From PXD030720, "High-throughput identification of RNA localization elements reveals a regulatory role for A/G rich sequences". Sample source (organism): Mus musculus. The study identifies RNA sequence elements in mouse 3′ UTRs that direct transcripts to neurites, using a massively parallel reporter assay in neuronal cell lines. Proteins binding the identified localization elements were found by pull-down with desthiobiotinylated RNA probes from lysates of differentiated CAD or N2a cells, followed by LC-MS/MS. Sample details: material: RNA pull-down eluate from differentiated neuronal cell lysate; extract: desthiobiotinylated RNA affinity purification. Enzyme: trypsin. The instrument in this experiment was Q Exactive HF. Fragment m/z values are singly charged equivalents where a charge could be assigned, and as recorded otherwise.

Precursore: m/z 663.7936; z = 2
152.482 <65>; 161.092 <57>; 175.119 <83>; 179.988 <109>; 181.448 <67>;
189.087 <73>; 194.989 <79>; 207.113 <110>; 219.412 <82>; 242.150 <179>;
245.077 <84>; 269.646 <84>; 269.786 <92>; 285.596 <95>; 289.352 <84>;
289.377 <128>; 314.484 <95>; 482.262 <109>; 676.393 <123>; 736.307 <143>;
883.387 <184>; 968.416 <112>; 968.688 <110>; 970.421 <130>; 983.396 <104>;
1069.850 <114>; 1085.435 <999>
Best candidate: IQDSFTSEEDR (high)
Calculated mass: 1325.5735 Da | Error: -0.7 ppm | From protein: Partitioning defective 3 homolog (Pard3, Q99NH2) | Organism: Mus musculus | Measured neutral mass: 1325.573 Da
Interpreted peaks:
161.092	int TS-CO
175.119	y1
189.087	int TS
242.150	b2
245.077	int ED
736.307	y6
883.387	y7
970.421	y8
1085.435	y9